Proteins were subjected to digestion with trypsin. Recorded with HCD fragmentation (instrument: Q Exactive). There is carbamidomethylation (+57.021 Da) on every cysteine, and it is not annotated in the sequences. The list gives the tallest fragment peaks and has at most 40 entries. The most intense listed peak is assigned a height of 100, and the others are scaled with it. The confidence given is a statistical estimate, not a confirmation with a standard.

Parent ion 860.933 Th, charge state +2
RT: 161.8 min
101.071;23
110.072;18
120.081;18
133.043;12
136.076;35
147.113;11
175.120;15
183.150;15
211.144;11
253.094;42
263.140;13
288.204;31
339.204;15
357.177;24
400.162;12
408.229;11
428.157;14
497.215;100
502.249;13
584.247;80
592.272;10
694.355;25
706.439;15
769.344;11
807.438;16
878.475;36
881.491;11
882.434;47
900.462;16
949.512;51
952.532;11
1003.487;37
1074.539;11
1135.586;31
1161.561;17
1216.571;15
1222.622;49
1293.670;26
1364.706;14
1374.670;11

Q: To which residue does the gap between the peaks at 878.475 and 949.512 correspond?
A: The difference is 71.037, which corresponds to alanine (A), residue mass 71.037.

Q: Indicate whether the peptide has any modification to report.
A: No, none to report.

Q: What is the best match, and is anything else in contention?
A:
#1 LDQAASWAAIYQDIR [confident]

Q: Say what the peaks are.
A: {"175.12": "y1 +R", "288.20": "y2 +I", "694.36": "y5 +YQD", "807.44": "y6 +I", "878.48": "y7 +A", "949.51": "y8 +A", "1135.59": "y9 +W", "1222.62": "y10 +S", "1293.67": "y11 +A", "1364.71": "y12 +A", "357.18": "b3 +LDQ", "101.07": "immonium Q", "136.08": "immonium Y"}